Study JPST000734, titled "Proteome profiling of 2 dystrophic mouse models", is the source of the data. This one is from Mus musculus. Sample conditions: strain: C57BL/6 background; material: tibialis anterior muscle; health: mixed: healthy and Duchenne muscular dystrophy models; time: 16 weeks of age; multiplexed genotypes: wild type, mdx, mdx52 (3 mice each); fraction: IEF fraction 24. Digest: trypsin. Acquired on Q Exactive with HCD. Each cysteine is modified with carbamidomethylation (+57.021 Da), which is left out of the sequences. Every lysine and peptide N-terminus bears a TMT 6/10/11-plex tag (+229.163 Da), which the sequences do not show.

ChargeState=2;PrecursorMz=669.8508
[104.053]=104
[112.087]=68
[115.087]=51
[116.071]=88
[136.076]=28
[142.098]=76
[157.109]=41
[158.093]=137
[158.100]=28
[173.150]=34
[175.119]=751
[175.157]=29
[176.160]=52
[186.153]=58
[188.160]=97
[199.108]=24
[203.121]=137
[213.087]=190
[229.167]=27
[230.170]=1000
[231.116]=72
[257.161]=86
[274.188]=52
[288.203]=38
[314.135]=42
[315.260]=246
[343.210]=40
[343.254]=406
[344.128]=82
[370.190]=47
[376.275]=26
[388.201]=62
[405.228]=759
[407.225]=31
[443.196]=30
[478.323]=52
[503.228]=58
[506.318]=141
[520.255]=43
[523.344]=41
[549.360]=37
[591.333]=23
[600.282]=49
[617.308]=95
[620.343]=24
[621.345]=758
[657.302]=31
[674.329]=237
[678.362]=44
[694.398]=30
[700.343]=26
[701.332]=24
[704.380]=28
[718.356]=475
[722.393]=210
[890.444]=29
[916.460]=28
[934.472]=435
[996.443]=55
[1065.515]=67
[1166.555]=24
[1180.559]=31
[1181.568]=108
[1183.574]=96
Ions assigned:
- Imm-M, 104.053
- Imm-R-NH3, 112.087
- Imm-Y, 136.076
- y1-H2O, 157.109
- y1-NH3, 158.093
- y1, 175.119
- int(TP), 199.108
- int(MV-CO), 203.121
- int(PD), 213.087
- cleaved tag, 230.170
- int(MV), 231.116
- y2-NH3, 257.161
- y2, 274.188
- int(DTP), 314.135
- a1, 315.260
- b1, 343.254
- int(PDM), 344.128
- y3-NH3, 388.201
- y3, 405.228
- int(PDMV), 443.196
- a2, 478.323
- y4-NH3, 503.228
- b2, 506.318
- y4, 520.255
- y5-NH3, 600.282
- y5, 617.308
- b3, 621.345
- a4, 694.398
- y6-H2O, 700.343
- y6-NH3, 701.332
- b4-H2O, 704.380
- y6, 718.356
- b4, 722.393
- b6-H2O, 916.460
- b6, 934.472
- y8, 996.443
- b7, 1065.515
Suggested sequence: LYDTPDMVR
Match confidence: very high
Mods: only the fixed ones | Chemical formula: C56[13C]4H96N13[15N]O18S | Theoretical neutral mass: 1337.6852 Da | Error: +1.4 ppm | Matched intensity: 83% | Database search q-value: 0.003 | Protein match: Nebulin (Neb, A0A571BF58) | Position in protein: 5829-5837 | Order not fixed by the main ion series: none